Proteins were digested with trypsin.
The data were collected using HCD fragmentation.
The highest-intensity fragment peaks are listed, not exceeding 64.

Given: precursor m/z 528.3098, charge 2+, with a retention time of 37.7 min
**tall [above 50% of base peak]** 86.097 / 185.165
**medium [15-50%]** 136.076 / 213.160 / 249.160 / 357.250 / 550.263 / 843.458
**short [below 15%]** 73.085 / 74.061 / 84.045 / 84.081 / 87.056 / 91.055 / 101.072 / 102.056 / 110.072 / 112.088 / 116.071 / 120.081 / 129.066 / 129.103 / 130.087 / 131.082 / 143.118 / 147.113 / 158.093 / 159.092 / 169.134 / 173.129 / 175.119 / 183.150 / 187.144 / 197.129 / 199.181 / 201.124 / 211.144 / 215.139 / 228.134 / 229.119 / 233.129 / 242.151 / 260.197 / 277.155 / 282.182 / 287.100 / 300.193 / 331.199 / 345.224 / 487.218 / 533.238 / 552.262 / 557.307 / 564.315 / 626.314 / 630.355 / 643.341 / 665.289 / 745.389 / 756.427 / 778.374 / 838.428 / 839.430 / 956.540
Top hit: VLSLDGNPIK
Confidence: secure
Calculated mass: 1054.6023 Da
Share of listed intensity explained: 59%
Bonds covered: 7 of 9
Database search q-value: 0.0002
Residues whose order the peaks leave open: D5-N7
Matched peaks: [(84.081, "Imm-K-NH3"), (86.097, "Imm-L/I"), (87.056, "Imm-N"), (129.103, "y1-H2O"), (130.087, "y1-NH3"), (147.113, "y1"), (173.129, "int LS-CO"), (183.150, "int PI-CO"), (185.165, "a2"), (201.124, "int LS"), (211.144, "int PI"), (213.160, "b2"), (229.119, "int LD"), (260.197, "y2"), (282.182, "b3-H2O"), (287.100, "int DGN"), (300.193, "b3"), (357.250, "y3"), (626.314, "y6-NH3"), (643.341, "y6"), (756.427, "y7"), (843.458, "y8"), (956.540, "y9")]